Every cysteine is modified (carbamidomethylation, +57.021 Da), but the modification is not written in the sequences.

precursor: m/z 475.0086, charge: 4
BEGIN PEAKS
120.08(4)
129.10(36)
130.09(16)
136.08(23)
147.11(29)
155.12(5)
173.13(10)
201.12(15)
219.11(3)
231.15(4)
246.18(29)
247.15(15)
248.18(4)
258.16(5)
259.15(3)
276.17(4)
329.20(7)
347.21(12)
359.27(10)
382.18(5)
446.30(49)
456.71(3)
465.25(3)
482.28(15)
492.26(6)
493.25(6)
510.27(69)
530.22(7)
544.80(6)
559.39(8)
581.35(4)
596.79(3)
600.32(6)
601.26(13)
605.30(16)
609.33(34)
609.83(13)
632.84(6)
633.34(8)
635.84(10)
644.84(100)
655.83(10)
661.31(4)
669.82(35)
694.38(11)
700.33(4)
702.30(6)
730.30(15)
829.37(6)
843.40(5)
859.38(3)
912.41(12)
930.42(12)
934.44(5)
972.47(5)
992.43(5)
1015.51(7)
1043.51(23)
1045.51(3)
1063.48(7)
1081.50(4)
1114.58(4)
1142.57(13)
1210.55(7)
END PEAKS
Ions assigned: 147.11 is y1 | 246.18 is y2 | 359.27 is y3 | 446.30 is y4 | 559.39 is y5 | 544.80 is y9 2+ | 644.84 is y11 2+ | 694.38 is y12 2+ | 276.17 is b2 | 347.21 is b3 | 510.27 is b4 | 605.30 is b10 2+ | 669.82 is b11 2+ | 129.10 is y1-H2O | 130.09 is y1-NH3 | 600.32 is y10-H2O 2+ | 635.84 is y11-H2O 2+ | 258.16 is b2-H2O | 259.15 is b2-NH3 | 329.20 is b3-H2O | 492.26 is b4-H2O | 493.25 is b4-NH3 | 596.79 is b10-NH3 2+ | 661.31 is b11-NH3 2+ | 248.18 is a2 | 482.28 is a4 | 173.13 is int LS-CO | 201.12 is int LS | 219.11 is int FA | 382.18 is int FAY | 530.22 is int ERED | 120.08 is imm F | 136.08 is imm Y
Putative peptide: KFAYVAEREDELSLVK (high, 99%)
Modifications: none | Calculated monoisotopic mass: 1895.9993 Da | Precursor mass error: +3.2 ppm | Protein match: Cytoplasmic protein NCK2 (NCK2, O43639) | Protein positions: 119-134 | Precursor neutral mass: 1896.005 Da | Order not shown by the fragments: K1-F2, A6-E7, R8-D10

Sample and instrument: Sample origin: Homo sapiens. Frag. method: HCD.